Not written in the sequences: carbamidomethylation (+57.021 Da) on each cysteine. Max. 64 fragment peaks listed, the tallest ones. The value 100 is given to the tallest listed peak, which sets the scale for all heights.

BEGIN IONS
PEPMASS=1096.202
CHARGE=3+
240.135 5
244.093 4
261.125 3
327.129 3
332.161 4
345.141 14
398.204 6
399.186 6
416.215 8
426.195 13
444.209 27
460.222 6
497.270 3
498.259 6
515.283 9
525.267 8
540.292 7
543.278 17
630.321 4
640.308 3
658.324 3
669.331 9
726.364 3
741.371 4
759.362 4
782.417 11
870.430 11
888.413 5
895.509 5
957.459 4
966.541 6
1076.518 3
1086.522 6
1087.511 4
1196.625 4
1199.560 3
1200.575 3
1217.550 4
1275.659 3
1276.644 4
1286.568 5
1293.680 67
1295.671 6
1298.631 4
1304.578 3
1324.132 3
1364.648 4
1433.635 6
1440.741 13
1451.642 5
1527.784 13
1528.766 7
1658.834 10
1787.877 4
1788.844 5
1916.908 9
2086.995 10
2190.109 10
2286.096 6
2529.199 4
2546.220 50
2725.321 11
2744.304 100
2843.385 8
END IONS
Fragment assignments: 540.292 is y5 | 669.331 is y6 +E | 782.417 is y7 +I | 895.509 is y8 +L | 966.541 is y9 +A | 1196.625 is y11 +TE | 1293.680 is y12 +P | 1440.741 is y13 +F | 1527.784 is y14 +S | 1658.834 is y15 +M | 1787.877 is y16 +E | 1916.908 is y17 +E | 2086.995 is y19 +GL | 2286.096 is y21 +AQ | 2546.220 is y23 +PY | 1324.132 is y24^2+ +T | 2744.304 is y25 +P | 2843.385 is y26 +V | 444.209 is b5 | 543.278 is b6 +V | 741.371 is b8 +PT | 1200.575 is b12 | 1275.659 is y12-H2O | 1276.644 is y12-NH3 | 2529.199 is y23-NH3 | 240.135 is b3-H2O | 426.195 is b5-H2O | 525.267 is b6-H2O | 416.215 is a5 | 515.283 is a6 | 244.093 is internal EN | 261.125 is internal PY | 332.161 is internal PYA | 345.141 is internal TGAD | 399.186 is internal PTEA | 460.222 is internal PYAQ | 630.321 is internal PYAQGL | 658.324 is internal PTPYAQ
Best match: VTGADVPTPYAQGLEEMSFPTEALIENHAAK
How sure: near certain
Mods: none
Theoretical neutral mass: 3285.5864 Da
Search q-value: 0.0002
Species: Sordaria macrospora

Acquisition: Derived from Sordaria macrospora. Recorded for this sample: material: mycelium; medium: biomalt maize medium (BMM), liquid; time: 3 days growth; extract: anti-TagRFP-T pulldown, in-gel tryptic digest. Digestion enzyme: trypsin. Mass spectrometer used: Q Exactive HF. These are deconvoluted peaks, so an ion of higher charge, the precursor included, can appear at its 1+ m/z.